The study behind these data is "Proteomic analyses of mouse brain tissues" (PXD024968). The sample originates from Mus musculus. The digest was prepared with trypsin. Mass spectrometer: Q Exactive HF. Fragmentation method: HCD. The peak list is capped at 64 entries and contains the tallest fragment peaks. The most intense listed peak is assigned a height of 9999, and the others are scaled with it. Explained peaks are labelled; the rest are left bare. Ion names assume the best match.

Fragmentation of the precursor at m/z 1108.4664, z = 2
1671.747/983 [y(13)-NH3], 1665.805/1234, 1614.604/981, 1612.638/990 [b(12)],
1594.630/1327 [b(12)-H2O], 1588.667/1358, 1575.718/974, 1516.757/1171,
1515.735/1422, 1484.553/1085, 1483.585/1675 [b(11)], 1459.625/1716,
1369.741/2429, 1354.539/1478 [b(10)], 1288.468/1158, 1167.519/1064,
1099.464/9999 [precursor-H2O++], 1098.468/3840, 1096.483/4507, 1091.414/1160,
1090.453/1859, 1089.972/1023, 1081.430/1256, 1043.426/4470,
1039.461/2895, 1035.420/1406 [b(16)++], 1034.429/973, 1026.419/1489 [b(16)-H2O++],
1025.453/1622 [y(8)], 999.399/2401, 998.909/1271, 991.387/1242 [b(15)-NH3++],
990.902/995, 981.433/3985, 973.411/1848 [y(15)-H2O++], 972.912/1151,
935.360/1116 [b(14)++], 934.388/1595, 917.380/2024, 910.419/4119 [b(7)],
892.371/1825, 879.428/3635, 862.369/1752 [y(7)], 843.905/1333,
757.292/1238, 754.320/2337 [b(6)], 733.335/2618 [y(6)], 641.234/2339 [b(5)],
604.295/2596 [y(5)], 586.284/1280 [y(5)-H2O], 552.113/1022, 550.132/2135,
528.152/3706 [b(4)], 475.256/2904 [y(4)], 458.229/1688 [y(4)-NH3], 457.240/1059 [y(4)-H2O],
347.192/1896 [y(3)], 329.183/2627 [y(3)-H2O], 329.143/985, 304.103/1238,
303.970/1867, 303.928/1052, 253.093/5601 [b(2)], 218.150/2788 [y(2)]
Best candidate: HDC[Carbamidomethyl]DLLREQYEEEQEAK with an aluminium ion in place of three protons (+23.958 Da) (unlocalised)
Chance of being right: 90%